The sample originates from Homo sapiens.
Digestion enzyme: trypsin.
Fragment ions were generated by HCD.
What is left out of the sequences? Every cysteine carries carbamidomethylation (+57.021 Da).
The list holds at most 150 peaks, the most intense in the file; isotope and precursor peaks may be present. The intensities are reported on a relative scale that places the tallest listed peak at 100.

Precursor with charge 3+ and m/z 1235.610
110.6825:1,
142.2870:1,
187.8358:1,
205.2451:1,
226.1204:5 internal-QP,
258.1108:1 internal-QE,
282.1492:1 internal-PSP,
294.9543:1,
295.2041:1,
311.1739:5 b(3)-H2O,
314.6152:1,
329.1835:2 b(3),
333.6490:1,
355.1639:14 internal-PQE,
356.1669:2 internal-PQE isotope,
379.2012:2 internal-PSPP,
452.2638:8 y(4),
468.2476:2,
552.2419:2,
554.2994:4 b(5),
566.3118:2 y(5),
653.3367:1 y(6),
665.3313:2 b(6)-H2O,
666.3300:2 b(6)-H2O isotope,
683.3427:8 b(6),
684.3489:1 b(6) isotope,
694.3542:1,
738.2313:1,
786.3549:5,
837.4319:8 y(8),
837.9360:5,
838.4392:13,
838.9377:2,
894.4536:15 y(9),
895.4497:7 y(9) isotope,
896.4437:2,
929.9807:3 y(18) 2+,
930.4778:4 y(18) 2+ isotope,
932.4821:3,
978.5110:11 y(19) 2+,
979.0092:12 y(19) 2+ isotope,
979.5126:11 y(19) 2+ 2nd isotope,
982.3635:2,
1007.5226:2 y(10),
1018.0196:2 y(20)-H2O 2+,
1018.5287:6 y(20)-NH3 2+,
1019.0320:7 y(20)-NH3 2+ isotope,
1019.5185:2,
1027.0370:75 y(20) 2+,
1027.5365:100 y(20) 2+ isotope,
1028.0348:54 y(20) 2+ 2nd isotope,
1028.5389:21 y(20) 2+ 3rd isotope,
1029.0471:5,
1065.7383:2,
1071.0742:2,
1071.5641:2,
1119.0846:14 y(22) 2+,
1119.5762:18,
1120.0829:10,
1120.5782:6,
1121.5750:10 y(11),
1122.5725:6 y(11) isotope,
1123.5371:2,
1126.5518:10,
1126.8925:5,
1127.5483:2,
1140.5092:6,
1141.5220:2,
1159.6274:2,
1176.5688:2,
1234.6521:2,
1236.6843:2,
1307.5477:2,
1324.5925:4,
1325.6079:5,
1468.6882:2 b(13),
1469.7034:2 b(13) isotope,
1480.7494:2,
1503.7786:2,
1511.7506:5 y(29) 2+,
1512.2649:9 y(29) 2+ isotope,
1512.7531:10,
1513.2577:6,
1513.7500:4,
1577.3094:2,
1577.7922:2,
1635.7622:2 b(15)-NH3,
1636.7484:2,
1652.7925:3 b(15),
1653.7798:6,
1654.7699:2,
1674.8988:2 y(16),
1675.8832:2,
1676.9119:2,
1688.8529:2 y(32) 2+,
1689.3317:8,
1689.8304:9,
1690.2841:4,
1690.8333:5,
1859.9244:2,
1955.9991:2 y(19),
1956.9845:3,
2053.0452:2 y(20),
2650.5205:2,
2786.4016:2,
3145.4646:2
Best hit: ISQPQEPELM(+15.99)NANPSPPPSPSQQINLGPSSNPHAK
P(correct): 90%
Molecular formula: C158H250N46O55S
Monoisotopic mass: 3703.7900 Da
Explained intensity: 68%
From protein: Serine/threonine-protein kinase Sgk1 (SGK1, O00141)
Residues: 60-94
Measured neutral mass: 3703.808 Da